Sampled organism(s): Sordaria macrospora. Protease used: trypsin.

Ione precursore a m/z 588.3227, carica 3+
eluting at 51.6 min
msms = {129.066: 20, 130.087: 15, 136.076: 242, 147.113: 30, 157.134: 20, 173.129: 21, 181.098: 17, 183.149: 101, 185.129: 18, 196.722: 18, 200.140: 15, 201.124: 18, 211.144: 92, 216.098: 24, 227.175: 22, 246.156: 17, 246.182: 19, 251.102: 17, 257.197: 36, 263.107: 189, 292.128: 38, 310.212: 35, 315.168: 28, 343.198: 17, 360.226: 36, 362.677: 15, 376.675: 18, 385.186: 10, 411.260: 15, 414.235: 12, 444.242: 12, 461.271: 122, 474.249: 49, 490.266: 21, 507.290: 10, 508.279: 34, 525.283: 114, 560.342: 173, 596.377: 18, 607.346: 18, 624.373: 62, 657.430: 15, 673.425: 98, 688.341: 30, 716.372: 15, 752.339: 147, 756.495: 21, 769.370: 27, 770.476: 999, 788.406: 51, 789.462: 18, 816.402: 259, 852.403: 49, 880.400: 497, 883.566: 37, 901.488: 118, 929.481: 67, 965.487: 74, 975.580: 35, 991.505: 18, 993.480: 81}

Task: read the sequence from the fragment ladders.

The precursor is at m/z 588.3227, its charge is 3+, and its neutral mass is 1761.946 Da.

Here is the y series, read from the C-terminus and starting from water plus a proton (19.018):
y1 147.113: +128.095 = K
y2 246.182: +99.069 = V
y3 360.226: +114.044 = N
y4 461.271: +101.045 = T
y5 560.342: +99.071 = V
y6 673.425: +113.083 = L/I
y7 770.476: +97.051 = P
y8 883.566: +113.090 = L/I
From the last y ion to the whole peptide (MH+): 879.39 = an unassigned stretch

The b ladder begins at 1.007 (a proton) and is read from the N-terminus:
b? 474.249: +473.242 = an unassigned stretch
b? 752.339: +278.090 = a gap that may be D + Y, or F + M, or M + M(+15.99) (this step gives no order)
b? 880.400: +128.061 = Q
b? 993.480: +113.080 = L/I

Result: {473.242}{278.090}QLPLVTNVK, incomplete where a mass is shown. L stands for leucine or isoleucine, which have the same mass.

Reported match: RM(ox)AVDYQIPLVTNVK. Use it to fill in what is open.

473.242: RM(ox)AV, 473.242 by calculation
278.090: DY, 278.090 by calculation
Calculated mass 1761.945 Da; observed 1761.946 Da.

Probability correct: 0.99
Matched peaks:
y1 147.113
y2 246.182
y3 360.226
y4 461.271
y5 560.342
y6 673.425
y7 770.476
y8 883.566
b4 474.249
b6 752.339
b6++ 376.675
b7 880.400
b8 993.480
y1-NH3 130.087
y3-NH3 343.198
y4-NH3 444.242
b6-CH4SO 688.341
b7-CH4SO 816.402
b8-CH4SO 929.481
a7 852.403
a8 965.487
internal-VT-CO 173.129
internal-IP-CO 183.149
internal-VT 201.124
internal-IP 211.144
internal-TN 216.098
internal-YQ 292.128
internal-PLV 310.212
internal-VTN 315.168
internal-PLVT 411.260
internal-VTNV 414.235
internal-PLVTNV 624.373
immonium Y 136.076